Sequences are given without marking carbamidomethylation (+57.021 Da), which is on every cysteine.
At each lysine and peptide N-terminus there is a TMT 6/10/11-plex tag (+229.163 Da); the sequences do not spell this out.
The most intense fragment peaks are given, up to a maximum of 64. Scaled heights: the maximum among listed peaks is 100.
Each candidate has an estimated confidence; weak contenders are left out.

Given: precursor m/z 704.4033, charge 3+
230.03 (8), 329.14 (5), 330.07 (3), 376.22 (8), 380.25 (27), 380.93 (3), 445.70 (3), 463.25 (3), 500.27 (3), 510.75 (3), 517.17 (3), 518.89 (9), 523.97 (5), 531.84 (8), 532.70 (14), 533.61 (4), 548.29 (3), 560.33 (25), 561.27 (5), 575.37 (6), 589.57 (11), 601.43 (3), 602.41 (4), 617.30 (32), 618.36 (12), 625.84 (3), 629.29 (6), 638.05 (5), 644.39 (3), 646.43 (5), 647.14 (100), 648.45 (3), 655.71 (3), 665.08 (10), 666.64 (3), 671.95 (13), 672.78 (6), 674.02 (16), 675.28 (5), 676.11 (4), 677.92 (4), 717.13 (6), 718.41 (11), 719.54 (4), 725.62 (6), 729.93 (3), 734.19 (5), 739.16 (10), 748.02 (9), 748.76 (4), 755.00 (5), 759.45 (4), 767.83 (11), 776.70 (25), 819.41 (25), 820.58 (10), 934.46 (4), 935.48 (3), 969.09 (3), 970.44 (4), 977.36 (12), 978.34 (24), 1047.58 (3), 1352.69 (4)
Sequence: GKDFGTLDTTGPSK, 99%
Modified residues: only the fixed ones | Chemical formula: C85[13C]12H158N19[15N]3O29 | Calculated monoisotopic mass: 2110.1879 Da | Precursor error: +0.1 ppm | Share of listed intensity explained: 60% | Backbone bonds with an ion: 10 of 13
Fragment assignments:
376.22,y1+
463.25,y2+
560.33,y3+
617.30,y4+
718.41,y5+
819.41,y6+
934.46,y7+
1352.69,y11+
644.39,b2+
759.45,b3+
380.25,b3++
532.70,b6++
589.57,b7++
647.14,b8++
748.02,b10++
776.70,b11++
739.16,b10-H2O++
767.83,b11-NH3++ or b11-H2O++
561.27,y3+ M+1
618.36,y4+ M+1
719.54,y5+ M+1
820.58,y6+ M+1

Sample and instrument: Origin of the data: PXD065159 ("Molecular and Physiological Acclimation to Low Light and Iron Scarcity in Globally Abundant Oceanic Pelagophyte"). The sample analysed here came from Pelagomonas calceolata. Sample details: strain: CCMP1756; material: cells; medium: Aquil synthetic seawater; mixed conditions: iron replete, deplete and resupply at high and low light, day and night, plus pooled reference; fraction: 3. Digest: trypsin. Acquisition: CID on LTQ Orbitrap Velos. MS2 resolution: low (0.5 m/z tolerance).